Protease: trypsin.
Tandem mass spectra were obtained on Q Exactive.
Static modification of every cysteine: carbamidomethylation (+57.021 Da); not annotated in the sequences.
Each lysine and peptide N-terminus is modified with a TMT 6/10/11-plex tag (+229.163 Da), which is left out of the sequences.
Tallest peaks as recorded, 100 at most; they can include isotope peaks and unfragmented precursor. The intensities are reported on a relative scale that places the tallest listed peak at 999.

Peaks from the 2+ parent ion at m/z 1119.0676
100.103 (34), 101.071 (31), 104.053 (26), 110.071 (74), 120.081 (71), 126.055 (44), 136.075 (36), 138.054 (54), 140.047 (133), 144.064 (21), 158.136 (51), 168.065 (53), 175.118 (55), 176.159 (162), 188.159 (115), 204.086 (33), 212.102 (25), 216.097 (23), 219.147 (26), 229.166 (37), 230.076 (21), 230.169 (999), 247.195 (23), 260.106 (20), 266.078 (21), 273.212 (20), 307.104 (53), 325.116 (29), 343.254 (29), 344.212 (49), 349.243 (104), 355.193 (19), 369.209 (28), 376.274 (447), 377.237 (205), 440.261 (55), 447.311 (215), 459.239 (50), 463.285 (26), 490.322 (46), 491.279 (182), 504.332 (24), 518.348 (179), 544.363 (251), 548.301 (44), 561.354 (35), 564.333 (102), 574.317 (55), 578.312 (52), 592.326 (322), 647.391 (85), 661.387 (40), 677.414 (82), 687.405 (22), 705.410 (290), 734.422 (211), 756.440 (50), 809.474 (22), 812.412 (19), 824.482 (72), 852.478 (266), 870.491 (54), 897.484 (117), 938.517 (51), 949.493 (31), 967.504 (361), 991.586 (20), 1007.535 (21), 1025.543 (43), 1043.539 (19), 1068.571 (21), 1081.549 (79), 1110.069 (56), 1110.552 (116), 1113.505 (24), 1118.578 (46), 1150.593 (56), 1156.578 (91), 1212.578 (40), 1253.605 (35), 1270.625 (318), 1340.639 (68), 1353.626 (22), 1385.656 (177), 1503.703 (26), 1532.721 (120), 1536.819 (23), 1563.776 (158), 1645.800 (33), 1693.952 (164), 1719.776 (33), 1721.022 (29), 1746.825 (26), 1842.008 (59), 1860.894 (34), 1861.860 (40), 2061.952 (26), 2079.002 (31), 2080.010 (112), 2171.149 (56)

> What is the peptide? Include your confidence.
FNTLFN[Deamidated]NMQYSEAAK
ID confidence: firm

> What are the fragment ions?
whole tag at 230.169 | y1+ at 376.274 | b6+ at 967.504 | b3+ at 592.326 | y9+ at 1270.625 | b4+ at 705.410 | b5+ at 852.478 | y2+ at 447.311 | y5+ at 734.422 | b1+ at 377.237 | b2+ at 491.279 | y3+ at 518.348 | y10+ at 1385.656 | y11+ at 1532.721 | y6+ at 897.484 | p-NH3++ at 1110.552 | a1+ at 349.243 | a3+ at 564.333 | y8+ at 1156.578 | y4+ at 647.391 | a4+ at 677.414 | b7+ at 1081.549 | a5+ at 824.482 | imm. F at 120.081 | b9+ at 1340.639 | p-H2O++ at 1110.069 | b3-H2O+ at 574.317 | y7+ at 1025.543 | b14+ at 1861.860 | b8+ at 1212.578 | imm. Y at 136.075 | y9-NH3+ at 1253.605 | y14+ at 1860.894 | y12+ at 1645.800 | b12+ at 1719.776 | imm. Q at 101.071 | b6-H2O+ at 949.493 | b10+ at 1503.703 | a2+ at 463.285 | imm. M at 104.053 | internal-NT at 216.097 | b4-H2O+ at 687.405 | y7-H2O+ at 1007.535 | internal-N[Deamidated]N at 230.076 | internal-MQ at 260.106